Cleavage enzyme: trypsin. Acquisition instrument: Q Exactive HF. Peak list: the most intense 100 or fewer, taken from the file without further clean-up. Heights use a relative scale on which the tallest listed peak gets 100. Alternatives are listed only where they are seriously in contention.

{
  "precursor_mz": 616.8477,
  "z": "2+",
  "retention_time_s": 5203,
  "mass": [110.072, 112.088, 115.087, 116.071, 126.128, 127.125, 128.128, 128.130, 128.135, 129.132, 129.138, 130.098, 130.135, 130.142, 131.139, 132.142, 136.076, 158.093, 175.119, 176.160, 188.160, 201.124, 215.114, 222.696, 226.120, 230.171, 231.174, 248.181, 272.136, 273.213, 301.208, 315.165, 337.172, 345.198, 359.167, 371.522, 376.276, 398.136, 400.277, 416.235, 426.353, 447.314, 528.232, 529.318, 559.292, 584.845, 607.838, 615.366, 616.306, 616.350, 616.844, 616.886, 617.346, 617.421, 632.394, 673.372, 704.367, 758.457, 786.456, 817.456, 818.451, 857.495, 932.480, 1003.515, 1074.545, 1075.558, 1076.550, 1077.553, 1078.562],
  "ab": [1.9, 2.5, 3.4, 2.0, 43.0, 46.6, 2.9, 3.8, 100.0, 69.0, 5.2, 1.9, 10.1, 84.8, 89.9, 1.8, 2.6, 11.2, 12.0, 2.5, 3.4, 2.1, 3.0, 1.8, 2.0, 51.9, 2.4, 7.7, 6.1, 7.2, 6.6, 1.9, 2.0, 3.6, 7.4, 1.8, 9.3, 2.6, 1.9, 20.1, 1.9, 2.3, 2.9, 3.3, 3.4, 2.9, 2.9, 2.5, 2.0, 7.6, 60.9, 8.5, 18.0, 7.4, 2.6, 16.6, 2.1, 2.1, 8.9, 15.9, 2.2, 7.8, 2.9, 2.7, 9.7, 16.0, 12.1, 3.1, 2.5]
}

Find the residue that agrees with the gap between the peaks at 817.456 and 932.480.
The gap is 115.024, which matches aspartate (D), residue mass 115.027.

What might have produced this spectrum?
(+229.16)-ADLSGIASGGR - 99%

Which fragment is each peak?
{"175.119": "y(1)", "704.367": "y(8)", "817.456": "y(9)", "932.480": "y(10)", "301.208": "b(1)", "416.235": "b(2)", "529.318": "b(3)", "673.372": "b(5)", "786.456": "b(6)", "857.495": "b(7)", "158.093": "y(1)-NH3", "215.114": "y(2)-NH3", "272.136": "y(3)-NH3", "359.167": "y(4)-NH3", "273.213": "a(1)", "758.457": "a(6)", "607.838": "prec-H2O²⁺", "616.844": "prec²⁺", "201.124": "internal-LS", "112.088": "imm R-NH3", "230.171": "whole tag", "126.128": "tag reporter", "127.125": "tag reporter", "128.128": "tag reporter", "128.130": "tag reporter", "128.135": "tag reporter", "129.132": "tag reporter", "129.138": "tag reporter", "130.135": "tag reporter", "130.142": "tag reporter", "131.139": "tag reporter", "132.142": "tag reporter+i", "231.174": "whole tag+i", "617.346": "prec²⁺+i"}